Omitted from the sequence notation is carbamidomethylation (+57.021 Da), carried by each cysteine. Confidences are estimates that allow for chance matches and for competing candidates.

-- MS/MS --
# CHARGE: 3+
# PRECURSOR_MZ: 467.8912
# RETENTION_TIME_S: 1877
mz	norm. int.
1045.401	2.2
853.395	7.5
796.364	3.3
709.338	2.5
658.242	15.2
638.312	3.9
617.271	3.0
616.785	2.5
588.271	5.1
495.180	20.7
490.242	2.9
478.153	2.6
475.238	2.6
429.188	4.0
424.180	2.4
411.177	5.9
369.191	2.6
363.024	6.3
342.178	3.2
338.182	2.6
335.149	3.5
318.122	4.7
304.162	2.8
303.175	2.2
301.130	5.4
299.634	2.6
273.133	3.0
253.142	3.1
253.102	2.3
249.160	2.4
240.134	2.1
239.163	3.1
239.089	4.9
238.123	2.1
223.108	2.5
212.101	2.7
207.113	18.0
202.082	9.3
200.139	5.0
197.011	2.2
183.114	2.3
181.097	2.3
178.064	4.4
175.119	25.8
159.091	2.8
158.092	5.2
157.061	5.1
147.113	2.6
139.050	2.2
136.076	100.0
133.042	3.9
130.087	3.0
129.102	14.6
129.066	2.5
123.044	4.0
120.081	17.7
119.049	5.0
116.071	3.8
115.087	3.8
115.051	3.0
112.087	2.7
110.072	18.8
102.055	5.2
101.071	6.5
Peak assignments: {"immonium H": 110.072, "immonium R-17": 112.087, "immonium Y": 136.076, "y1-17": 158.092, "y1": 175.119, "int(SN)": 202.082, "a2": 207.113, "y3(2+)": 238.123, "int(YH-28)": 273.133, "int(YH)": 301.130, "y2": 338.182, "y3": 475.238, "b6-18": 588.271, "y4": 638.312, "y5": 709.338, "y6": 796.364, "y7": 853.395}
ID: AYSNLGSAYHYR - 0.99
PTMs: none | Molecular formula: C63H88N18O19 | Monoisotopic mass: 1400.6473 Da | Precursor error: +3.2 ppm | Matched intensity: 50% | Protein: Tetratricopeptide repeat protein 28 (TTC28, Q96AY4) | Location: 396-407 | Precursor neutral mass: 1400.652 Da | Order taken from the database: A1-L5

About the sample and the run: Material from Homo sapiens was analysed. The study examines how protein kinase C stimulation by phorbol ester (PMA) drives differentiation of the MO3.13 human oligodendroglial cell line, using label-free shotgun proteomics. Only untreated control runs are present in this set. Experimental condition: strain: MO3.13 oligodendroglial cell line; material: cells; treatment: untreated control; medium: DMEM high glucose with 10% FBS. Peptides were generated by digestion with trypsin. The mass spectrometer used was Q Exactive, with HCD as the fragmentation method.